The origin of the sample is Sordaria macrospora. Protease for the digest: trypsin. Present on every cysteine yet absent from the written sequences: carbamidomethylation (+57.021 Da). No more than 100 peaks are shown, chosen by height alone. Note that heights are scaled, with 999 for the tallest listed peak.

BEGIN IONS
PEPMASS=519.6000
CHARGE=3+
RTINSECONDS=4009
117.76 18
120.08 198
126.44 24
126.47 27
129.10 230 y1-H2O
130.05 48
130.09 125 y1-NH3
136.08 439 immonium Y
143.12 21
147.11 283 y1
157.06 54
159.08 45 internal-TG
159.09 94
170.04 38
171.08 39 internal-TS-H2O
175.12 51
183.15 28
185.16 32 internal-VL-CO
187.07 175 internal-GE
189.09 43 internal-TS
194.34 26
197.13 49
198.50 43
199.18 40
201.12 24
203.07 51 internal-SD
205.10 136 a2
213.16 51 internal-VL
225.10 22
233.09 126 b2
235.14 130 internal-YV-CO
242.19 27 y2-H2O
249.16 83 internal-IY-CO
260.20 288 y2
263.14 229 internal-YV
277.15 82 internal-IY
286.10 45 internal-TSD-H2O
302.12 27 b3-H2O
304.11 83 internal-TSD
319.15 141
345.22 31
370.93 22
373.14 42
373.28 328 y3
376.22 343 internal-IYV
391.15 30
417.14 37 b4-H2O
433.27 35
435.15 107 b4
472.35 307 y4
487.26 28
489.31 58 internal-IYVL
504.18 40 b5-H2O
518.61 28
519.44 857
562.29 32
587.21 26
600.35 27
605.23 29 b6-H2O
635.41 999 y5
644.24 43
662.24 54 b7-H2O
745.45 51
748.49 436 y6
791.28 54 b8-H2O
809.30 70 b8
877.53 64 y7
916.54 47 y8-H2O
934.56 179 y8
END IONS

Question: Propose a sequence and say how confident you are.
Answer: MTSDSTGEIYVLLK
Reliability: secure

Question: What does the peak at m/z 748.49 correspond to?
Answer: m/z 748.49 is identified as y6, representing the last 6 residues (IYVLLK), charge 1+.

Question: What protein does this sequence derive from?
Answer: Pyrroloquinoline quinone-dependent pyranose dehydrogenase beta-propeller domain-containing protein (SMACR_09305, A0A8S8ZWW0), residues 423 to 436.

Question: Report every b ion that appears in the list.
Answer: b2, b4 and b8.

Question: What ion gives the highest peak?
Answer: m/z 635.41 is due to y5, that is, the last 5 residues (YVLLK), charge 1+.